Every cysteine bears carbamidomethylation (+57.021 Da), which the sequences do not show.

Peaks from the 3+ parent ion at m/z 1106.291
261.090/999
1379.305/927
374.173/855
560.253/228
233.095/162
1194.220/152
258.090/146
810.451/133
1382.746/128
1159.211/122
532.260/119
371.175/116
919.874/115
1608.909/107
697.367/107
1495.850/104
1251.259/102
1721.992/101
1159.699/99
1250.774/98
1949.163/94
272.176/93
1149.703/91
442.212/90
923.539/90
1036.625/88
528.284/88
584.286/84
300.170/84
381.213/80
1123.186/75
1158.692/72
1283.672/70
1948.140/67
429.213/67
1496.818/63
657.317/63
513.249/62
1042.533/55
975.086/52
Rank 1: MELWPCLAAALLLLLLLVQLSRAAEFYAK [99%]
Modified residues: only the fixed ones
Monoisotopic mass: 3315.8491 Da
Protein match: 1-acyl-sn-glycerol-3-phosphate acyltransferase beta (AGPAT2, O15120)
Protein's organism: Homo sapiens
Measured neutral mass: 3315.851 Da
Matched peaks:
261.090/999 <b2>
1379.305/927 <y25^2>
374.173/855 <b3>
560.253/228 <b4>
233.095/162 <a2>
1194.220/152 <y22^2>
258.090/146 <int(PC)>
810.451/133 <?>
1382.746/128 <y12>
1159.211/122 <y21^2+i>
532.260/119 <a4>
371.175/116 <int(PCL)>
919.874/115 <?>
1608.909/107 <y14>
697.367/107 <?>
1495.850/104 <?>
1251.259/102 <y23^2+i>
1721.992/101 <y15>
1159.699/99 <y21^2+2i>
1250.774/98 <y23^2>
1949.163/94 <y17+i>
272.176/93 <int(LW-CO)>
1149.703/91 <y21-H2O^2>
442.212/90 <int(PCLA)>
923.539/90 <?>
1036.625/88 <?>
528.284/88 <y4>
584.286/84 <int(PCLAAA)>
300.170/84 <int(LW)>
381.213/80 <y3>
1123.186/75 <y20^2>
1158.692/72 <y21^2>
1283.672/70 <y11>
1948.140/67 <y17>
429.213/67 <int(ELW)>
1496.818/63 <?>
657.317/63 <?>
513.249/62 <y9-NH3^2>
1042.533/55 <y9>
975.086/52 <?>

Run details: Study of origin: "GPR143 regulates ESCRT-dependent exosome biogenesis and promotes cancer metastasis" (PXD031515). This one is from Homo sapiens. Note that the instrument was Q Exactive.